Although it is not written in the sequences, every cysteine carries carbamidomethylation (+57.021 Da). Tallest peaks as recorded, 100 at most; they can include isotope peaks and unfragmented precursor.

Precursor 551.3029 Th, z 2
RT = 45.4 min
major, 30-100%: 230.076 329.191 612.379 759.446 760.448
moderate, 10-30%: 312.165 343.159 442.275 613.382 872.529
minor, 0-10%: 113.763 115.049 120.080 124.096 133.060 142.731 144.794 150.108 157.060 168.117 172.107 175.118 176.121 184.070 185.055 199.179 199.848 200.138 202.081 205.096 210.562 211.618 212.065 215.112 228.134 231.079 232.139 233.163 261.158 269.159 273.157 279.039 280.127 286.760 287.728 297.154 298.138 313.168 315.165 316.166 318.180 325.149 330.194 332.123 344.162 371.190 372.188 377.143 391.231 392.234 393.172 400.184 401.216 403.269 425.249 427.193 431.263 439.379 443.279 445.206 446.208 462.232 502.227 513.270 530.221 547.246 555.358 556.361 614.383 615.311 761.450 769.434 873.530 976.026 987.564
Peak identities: 175.118 = y(1) +R | 232.139 = y(2) +G | 329.191 = y(3) +P | 442.275 = y(4) +I | 555.358 = y(5) +L | 612.379 = y(6) +G | 759.446 = y(7) +F | 872.529 = y(8) +L | 987.564 = y(9) +N[+0.9840] | 230.076 = b(2) +NN[+0.9840] | 343.159 = b(3) +L | 547.246 = b(5) +FG | 215.112 = y(2)-NH3 | 312.165 = y(3)-NH3 | 425.249 = y(4)-NH3 | 212.065 = b(2)-H2O | 325.149 = b(3)-H2O | 530.221 = b(5)-NH3 | 202.081 = a(2) | 315.165 = a(3) | 205.096 = internal FG | 233.163 = internal LF-CO | 261.158 = internal LF | 318.180 = internal LFG | 431.263 = internal LFGL | 120.080 = immonium F | 176.121 = y(1) 13C | 231.079 = b(2) 13C | 313.168 = y(3)-NH3 13C | 316.166 = a(3) 13C | 330.194 = y(3) 13C | 344.162 = b(3) 13C | 443.279 = y(4) 13C | 556.361 = y(5) 13C | 613.382 = y(6) 13C | 614.383 = y(6) 13C2 | 760.448 = y(7) 13C | 761.450 = y(7) 13C2 | 873.530 = y(8) 13C
Plausible peptides:
#1 NN[+0.9840]LFGLIPGR - 0.95
#2 N[+0.9840]NLFGLIPGR - 0.05
Too few site-determining ions to place the modification firmly.
PTMs: deamidation on N2; Elemental formula: C50H80N14O14; Monoisotopic mass: 1100.5978 Da; Mass error: -6.0 ppm; Protein: thioredoxin-dependent peroxiredoxin (Fjoh_0267, A5FNA8); Position in protein: 107-116; Protein's organism: Flavobacterium johnsoniae; Observed mass: 1100.591 Da

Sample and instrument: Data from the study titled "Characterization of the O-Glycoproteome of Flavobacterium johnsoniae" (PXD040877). This one is from Flavobacterium johnsoniae UW101. Proteolysis was carried out with trypsin. Recorded on Orbitrap Fusion Lumos.